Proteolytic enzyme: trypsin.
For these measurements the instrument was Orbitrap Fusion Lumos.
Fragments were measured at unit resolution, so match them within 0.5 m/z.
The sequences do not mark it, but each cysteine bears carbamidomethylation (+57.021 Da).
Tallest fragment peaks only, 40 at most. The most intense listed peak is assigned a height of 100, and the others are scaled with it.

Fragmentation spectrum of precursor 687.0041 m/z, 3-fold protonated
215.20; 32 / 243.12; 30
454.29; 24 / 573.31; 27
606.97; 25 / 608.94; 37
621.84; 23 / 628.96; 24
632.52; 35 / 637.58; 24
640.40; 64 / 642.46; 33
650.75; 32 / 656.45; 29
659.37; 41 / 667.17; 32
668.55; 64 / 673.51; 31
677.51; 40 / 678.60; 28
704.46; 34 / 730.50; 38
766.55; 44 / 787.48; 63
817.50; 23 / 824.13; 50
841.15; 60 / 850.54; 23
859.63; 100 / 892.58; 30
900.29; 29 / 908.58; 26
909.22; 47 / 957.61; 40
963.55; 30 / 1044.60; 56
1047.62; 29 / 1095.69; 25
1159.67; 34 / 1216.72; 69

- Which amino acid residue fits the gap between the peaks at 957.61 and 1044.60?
  The spacing comes out at 86.99. That corresponds to serine (S), residue mass 87.03.

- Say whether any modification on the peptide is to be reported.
  No modification to report.

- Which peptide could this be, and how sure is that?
  ELVADADEGDSGLFSVLGHK [confident]

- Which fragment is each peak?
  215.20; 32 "a2" / 243.12; 30 "b2"
454.29; 24 "y4" / 573.31; 27 "y17+++"
606.97; 25 "?" / 608.94; 37 "y12++"
621.84; 23 "?" / 628.96; 24 "?"
632.52; 35 "?" / 637.58; 24 "?"
640.40; 64 "y6" / 642.46; 33 "?"
650.75; 32 "?" / 656.45; 29 "?"
659.37; 41 "?" / 667.17; 32 "?"
668.55; 64 "?" / 673.51; 31 "y13++"
677.51; 40 "?" / 678.60; 28 "?"
704.46; 34 "?" / 730.50; 38 "?"
766.55; 44 "y15++" / 787.48; 63 "y7"
817.50; 23 "?" / 824.13; 50 "y16++"
841.15; 60 "?" / 850.54; 23 "y17-H2O++"
859.63; 100 "y17++" / 892.58; 30 "?"
900.29; 29 "b9 or y18-H2O++" / 908.58; 26 "?"
909.22; 47 "y18++" / 957.61; 40 "y9"
963.55; 30 "?" / 1044.60; 56 "y10"
1047.62; 29 "?" / 1095.69; 25 "?"
1159.67; 34 "y11" / 1216.72; 69 "y12"

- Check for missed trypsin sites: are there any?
  No, none.